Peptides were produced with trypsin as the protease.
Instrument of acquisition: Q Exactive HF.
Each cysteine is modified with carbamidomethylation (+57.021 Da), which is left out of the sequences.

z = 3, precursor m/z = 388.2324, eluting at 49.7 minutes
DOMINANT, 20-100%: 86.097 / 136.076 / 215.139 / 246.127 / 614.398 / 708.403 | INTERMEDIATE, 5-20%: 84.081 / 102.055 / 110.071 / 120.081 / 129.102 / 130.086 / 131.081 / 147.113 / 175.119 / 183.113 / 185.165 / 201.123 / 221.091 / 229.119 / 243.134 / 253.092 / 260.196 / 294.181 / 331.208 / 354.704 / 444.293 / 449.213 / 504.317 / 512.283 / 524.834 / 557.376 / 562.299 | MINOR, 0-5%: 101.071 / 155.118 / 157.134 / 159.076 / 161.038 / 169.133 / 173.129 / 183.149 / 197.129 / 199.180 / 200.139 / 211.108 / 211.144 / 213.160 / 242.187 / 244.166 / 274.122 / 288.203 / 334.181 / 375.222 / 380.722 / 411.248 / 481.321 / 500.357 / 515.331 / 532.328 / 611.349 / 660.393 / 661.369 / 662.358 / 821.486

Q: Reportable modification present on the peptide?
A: None to report.

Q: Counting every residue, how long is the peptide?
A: Length: 10 residues.

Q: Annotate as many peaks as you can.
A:
imm(L/I): 86.097
y6: 708.403
a2: 215.139
y1-H2O: 129.102
internal-VL-CO: 185.165
y6²⁺: 354.704
y1: 147.113
y2: 260.196
internal-EV-CO: 201.123
b2: 243.134
internal-PVHD: 449.213
y4: 512.283
imm(H): 110.071
imm(K-NH3): 84.081
internal-EV: 229.119
internal-PVHDL: 562.299
y1-NH3: 130.086
internal-HD: 253.092
imm(E): 102.055
internal-LP: 211.144
internal-PV: 197.129
internal-VL: 213.160
internal-PV-CO: 169.133
y3: 375.222
internal-LP-CO: 183.149
y7: 821.486
y2-H2O: 242.187
y5: 611.349
internal-EV-H2O: 211.108
y7²⁺: 411.248

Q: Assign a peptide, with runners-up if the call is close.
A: LEVLPVHDLK (prob. 99%)